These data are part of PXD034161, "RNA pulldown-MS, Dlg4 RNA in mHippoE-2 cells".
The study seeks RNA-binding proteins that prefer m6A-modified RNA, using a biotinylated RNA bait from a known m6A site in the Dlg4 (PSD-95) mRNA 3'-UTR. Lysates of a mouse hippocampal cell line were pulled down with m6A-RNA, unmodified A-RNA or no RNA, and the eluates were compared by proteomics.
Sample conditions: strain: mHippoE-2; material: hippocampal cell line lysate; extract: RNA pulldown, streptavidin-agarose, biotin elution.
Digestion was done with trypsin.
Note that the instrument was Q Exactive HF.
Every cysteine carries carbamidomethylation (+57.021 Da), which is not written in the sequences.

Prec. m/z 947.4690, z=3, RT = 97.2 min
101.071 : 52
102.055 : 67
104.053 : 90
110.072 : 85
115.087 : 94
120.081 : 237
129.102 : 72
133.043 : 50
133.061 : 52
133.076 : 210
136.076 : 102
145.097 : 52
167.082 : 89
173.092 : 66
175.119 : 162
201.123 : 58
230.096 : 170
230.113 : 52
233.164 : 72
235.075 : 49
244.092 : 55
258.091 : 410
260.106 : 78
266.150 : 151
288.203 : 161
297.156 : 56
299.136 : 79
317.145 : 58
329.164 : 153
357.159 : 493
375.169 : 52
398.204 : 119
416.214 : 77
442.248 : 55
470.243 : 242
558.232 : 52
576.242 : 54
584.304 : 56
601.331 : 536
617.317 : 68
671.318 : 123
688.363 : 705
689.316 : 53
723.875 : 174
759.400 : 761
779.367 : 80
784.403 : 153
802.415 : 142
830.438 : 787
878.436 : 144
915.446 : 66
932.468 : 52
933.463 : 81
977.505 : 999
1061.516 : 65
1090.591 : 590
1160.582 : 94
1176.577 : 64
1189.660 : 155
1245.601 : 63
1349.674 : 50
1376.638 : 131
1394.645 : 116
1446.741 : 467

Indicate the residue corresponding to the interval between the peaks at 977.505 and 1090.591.
The separation is 113.086, consistent with leucine or isoleucine (L/I) at residue mass 113.084.

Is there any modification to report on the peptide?
Modified: yes (oxidation on M13).

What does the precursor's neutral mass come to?
With 1.00728 as the proton mass, (m/z − 1.00728) × 3 = 2839.385 Da.

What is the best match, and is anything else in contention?
TAGSVCLLMQVSM(ox)PCVLFAASPSELR (95%)

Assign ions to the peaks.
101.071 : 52 imm(Q)
102.055 : 67 imm(E)
104.053 : 90 imm(M)
110.072 : 85 ?
115.087 : 94 ?
120.081 : 237 imm(F)
129.102 : 72 ?
133.043 : 50 imm(C(cam))
133.061 : 52 ?
133.076 : 210 ?
136.076 : 102 ?
145.097 : 52 a2+
167.082 : 89 ?
173.092 : 66 b2+
175.119 : 162 y1+
201.123 : 58 ?
230.096 : 170 int PC-CO
230.113 : 52 b3+
233.164 : 72 ?
235.075 : 49 int SM(ox)
244.092 : 55 ?
258.091 : 410 int PC
260.106 : 78 int VC
266.150 : 151 ?
288.203 : 161 y2+
297.156 : 56 ?
299.136 : 79 b4-H2O+
317.145 : 58 b4+
329.164 : 153 ?
357.159 : 493 int PCV
375.169 : 52 ?
398.204 : 119 b5-H2O+
416.214 : 77 b5+
442.248 : 55 ?
470.243 : 242 int PCVL
558.232 : 52 b6-H2O+
576.242 : 54 b6+
584.304 : 56 y5-NH3+
601.331 : 536 y5+
617.317 : 68 int PCVLF
671.318 : 123 b7-H2O+
688.363 : 705 y6+
689.316 : 53 ?
723.875 : 174 y13++
759.400 : 761 y7+
779.367 : 80 ?
784.403 : 153 b8-H2O+
802.415 : 142 b8+
830.438 : 787 y8+
878.436 : 144 ?
915.446 : 66 b9-H2O+
932.468 : 52 ?
933.463 : 81 ?
977.505 : 999 y9+
1061.516 : 65 b10+
1090.591 : 590 y10+
1160.582 : 94 b11+
1176.577 : 64 ?
1189.660 : 155 y11+
1245.601 : 63 ?
1349.674 : 50 ?
1376.638 : 131 b13-H2O+
1394.645 : 116 b13+
1446.741 : 467 y13+

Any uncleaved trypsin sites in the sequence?
No.

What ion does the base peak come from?
For m/z 977.505, the assignment is y9+: the last 9 residues (FAASPSELR), charge 1+.

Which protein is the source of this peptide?
RNA 3'-terminal phosphate cyclase (RtcA, Q9D7H3), residues 95 to 120.